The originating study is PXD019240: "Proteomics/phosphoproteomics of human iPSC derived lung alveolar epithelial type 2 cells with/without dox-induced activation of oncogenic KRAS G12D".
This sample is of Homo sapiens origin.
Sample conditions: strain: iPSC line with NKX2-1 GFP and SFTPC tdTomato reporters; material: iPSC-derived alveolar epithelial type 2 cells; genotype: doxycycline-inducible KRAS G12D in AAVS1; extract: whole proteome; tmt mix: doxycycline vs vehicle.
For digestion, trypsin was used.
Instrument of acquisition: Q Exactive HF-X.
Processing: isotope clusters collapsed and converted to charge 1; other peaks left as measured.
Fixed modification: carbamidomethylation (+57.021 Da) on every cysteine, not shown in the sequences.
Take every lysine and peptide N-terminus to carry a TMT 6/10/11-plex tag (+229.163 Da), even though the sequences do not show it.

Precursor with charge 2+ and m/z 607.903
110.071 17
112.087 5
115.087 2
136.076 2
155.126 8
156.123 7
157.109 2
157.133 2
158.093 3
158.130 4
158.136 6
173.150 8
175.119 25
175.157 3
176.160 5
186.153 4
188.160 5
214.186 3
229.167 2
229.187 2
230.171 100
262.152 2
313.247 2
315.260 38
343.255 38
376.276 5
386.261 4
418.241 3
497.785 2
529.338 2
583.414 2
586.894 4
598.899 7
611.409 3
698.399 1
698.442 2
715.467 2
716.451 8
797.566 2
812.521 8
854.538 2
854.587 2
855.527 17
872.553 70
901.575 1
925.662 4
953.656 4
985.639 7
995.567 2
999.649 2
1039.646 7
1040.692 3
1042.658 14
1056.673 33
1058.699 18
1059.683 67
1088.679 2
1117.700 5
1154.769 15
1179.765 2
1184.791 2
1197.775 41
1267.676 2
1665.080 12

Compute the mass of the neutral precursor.
It is 1213.791 Da, since (m/z − 1.00728) × 2 gives that value.

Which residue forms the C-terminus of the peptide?
Arginine, written R.

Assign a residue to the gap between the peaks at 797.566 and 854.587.
The separation is 57.021, consistent with glycine (G) at residue mass 57.021.

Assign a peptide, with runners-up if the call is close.
IPKGVSR
Confidence: highly likely

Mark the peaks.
{"112.087": "imm. R-NH3", "157.109": "y1-H2O", "158.093": "y1-NH3", "175.119": "y1", "230.171": "intact tag", "262.152": "y2", "315.260": "a1", "343.255": "b1", "418.241": "y4", "598.899": "prec-H2O^2", "611.409": "internal PKGV", "698.442": "internal PKGVS", "797.566": "b3", "854.538": "y6-H2O", "854.587": "b4", "855.527": "y6-NH3", "872.553": "y6", "925.662": "a5", "953.656": "b5", "1040.692": "b6"}

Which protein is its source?
Large ribosomal subunit protein eL29 (RPL29, P47914), residues 85 to 91.

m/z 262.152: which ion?
m/z 262.152 is identified as y2, representing the last 2 residues (SR), charge 1+.

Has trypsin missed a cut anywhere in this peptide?
Yes: after K3 (1 in all).

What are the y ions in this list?
y1, y2, y4 and y6.